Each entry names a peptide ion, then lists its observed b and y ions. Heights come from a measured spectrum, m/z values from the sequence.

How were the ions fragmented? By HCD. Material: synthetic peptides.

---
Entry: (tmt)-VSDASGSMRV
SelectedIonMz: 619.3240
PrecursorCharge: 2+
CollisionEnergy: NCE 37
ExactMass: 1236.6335
mz_values: [118.086, 274.187, 329.239, 405.228, 416.271, 492.260, 531.298, 549.281, 560.785, 602.335, 636.313, 689.367, 707.350, 746.388, 822.377, 833.420, 909.409, 964.461]
intensity_values: [30, 50, 440, 40, 120, 20, 999, 70, 509, 220, 80, 190, 849, 270, 70, 400, 430, 120]
label: ["y1", "y2", "b1", "y3", "b2", "y4", "b3", "y5", "b9 2+", "b4", "y6", "b5", "y7", "b6", "y8", "b7", "y9", "b8"]

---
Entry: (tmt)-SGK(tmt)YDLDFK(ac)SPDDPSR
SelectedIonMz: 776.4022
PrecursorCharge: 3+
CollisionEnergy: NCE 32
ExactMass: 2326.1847
mz_values: [175.119, 317.202, 359.204, 366.244, 447.776, 474.231, 505.290, 561.832, 619.345, 686.310, 692.879, 773.342, 777.932, 821.448, 927.488, 943.448, 985.001, 1006.002, 1009.572, 1077.044, 1090.516, 1205.543, 1237.683, 1318.627]
intensity_values: [100, 20, 999, 10, 20, 110, 410, 30, 400, 60, 70, 60, 200, 130, 90, 20, 270, 10, 20, 10, 60, 10, 30, 50]
label: ["y1", "b1", "y3", "b3 2+", "b4 2+", "y4", "b5 2+", "b6 2+", "b7 2+", "y6", "b8 2+", "y7", "b9 2+", "b10 2+", "b12 2+", "y8", "b13 2+", "y15 2+", "b5", "b15 2+", "y9", "y10", "b7", "y11"]

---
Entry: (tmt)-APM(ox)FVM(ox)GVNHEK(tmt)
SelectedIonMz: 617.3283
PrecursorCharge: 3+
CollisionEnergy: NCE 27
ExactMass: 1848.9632
mz_values: [301.207, 321.692, 376.276, 378.714, 456.759, 505.318, 530.276, 642.377, 673.333, 692.364, 737.855, 756.420, 775.389, 791.432]
intensity_values: [666, 999, 666, 999, 666, 999, 333, 666, 666, 333, 333, 999, 666, 333]
label: ["b1", "y3 2+", "y1", "y4 2+", "y6 2+", "y2", "y7 2+", "y3", "b10 2+", "b4", "b11 2+", "y4", "y11 2+", "b5"]

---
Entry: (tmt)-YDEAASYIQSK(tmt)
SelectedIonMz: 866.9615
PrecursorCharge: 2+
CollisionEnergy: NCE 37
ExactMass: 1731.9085
mz_values: [376.276, 393.234, 463.308, 508.260, 591.366, 637.303, 704.450, 708.340, 779.377, 866.409, 954.546, 1025.583, 1029.473, 1096.620, 1142.557, 1225.663, 1270.615, 1340.690, 1357.647]
intensity_values: [999, 262, 524, 868, 475, 606, 262, 540, 410, 508, 213, 147, 328, 131, 213, 65, 131, 82, 65]
label: ["y1", "b1", "y2", "b2", "y3", "b3", "y4", "b4", "b5", "b6", "y6", "y7", "b7", "y8", "b8", "y9", "b9", "y10", "b10"]